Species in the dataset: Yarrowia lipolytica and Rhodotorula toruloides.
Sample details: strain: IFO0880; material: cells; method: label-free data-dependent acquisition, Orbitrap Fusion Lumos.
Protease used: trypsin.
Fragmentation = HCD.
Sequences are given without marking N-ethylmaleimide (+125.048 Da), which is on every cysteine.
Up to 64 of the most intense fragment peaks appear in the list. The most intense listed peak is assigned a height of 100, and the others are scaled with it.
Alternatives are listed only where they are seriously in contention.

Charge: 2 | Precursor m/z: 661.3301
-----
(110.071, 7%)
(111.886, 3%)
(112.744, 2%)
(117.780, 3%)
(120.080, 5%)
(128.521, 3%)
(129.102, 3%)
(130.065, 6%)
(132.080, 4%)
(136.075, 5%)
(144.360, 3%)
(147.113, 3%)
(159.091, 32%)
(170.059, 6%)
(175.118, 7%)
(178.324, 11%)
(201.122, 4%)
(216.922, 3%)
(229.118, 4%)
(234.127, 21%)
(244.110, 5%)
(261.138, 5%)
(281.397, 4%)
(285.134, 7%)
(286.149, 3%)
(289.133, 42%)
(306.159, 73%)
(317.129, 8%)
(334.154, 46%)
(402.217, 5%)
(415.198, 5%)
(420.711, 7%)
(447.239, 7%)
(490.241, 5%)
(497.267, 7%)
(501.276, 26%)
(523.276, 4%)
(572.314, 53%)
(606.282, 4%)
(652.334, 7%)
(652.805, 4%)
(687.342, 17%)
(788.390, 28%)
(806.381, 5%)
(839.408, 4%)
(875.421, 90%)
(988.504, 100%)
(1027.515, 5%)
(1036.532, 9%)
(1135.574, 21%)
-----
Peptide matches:
  WFLSTDAPSAAR | 99%
PTMs: none; Calculated monoisotopic mass: 1320.6463 Da; Observed mass: 1320.646 Da; Order not fixed by the main ion series: P8-A11
Marked peaks: 175.118 y(1) | 501.276 y(5) | 572.314 y(6) | 687.342 y(7) | 788.390 y(8) | 875.421 y(9) | 988.504 y(10) | 1135.574 y(11) | 334.154 b(2) | 447.239 b(3) | 306.159 a(2) | 201.122 int(LS) | 120.080 immonium F | 159.091 immonium W